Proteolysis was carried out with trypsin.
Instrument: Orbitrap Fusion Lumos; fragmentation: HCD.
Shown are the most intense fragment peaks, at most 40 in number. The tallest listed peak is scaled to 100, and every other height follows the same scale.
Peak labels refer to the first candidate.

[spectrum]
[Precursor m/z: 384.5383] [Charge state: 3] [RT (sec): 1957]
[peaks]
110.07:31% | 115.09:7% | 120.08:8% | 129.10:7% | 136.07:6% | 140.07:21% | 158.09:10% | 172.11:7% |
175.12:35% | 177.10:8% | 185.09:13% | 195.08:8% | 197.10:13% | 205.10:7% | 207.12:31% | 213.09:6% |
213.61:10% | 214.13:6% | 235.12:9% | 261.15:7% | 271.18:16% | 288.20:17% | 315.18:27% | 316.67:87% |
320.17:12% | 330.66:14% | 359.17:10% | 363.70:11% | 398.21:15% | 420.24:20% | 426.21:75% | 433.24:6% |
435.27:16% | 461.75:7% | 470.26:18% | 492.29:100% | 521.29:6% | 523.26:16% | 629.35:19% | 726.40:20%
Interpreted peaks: 175.12 -> y1 +R | 288.20 -> y2 +L | 435.27 -> y3 +F | 492.29 -> y4 +G | 629.35 -> y5 +H | 315.18 -> y5 2+ | 726.40 -> y6 +P | 363.70 -> y6 2+ | 470.26 -> y8 2+ +GR | 213.09 -> b2 +[Gln->pyro-Glu]-QT | 426.21 -> b4 +GR | 213.61 -> b4 2+ | 523.26 -> b5 +P | 330.66 -> b6 2+ +H | 359.17 -> b7 2+ +G | 158.09 -> y1-NH3 | 271.18 -> y2-NH3 | 433.24 -> y7-NH3 2+ | 461.75 -> y8-NH3 2+ | 195.08 -> b2-H2O | 205.10 -> b4-NH3 2+ | 185.09 -> a2 | 398.21 -> a4 | 207.12 -> internal PH-CO | 214.13 -> internal GR | 235.12 -> internal PH | 110.07 -> imm. H | 120.08 -> imm. F
Sequence: [Gln->pyro-Glu]-QTGRPHGFLR (0.99)
Formula: C51H78N18O13
Mass error: -5.6 ppm
Intensity explained: 74%
Order not fixed by the main ion series: Q1-T2, G3-R4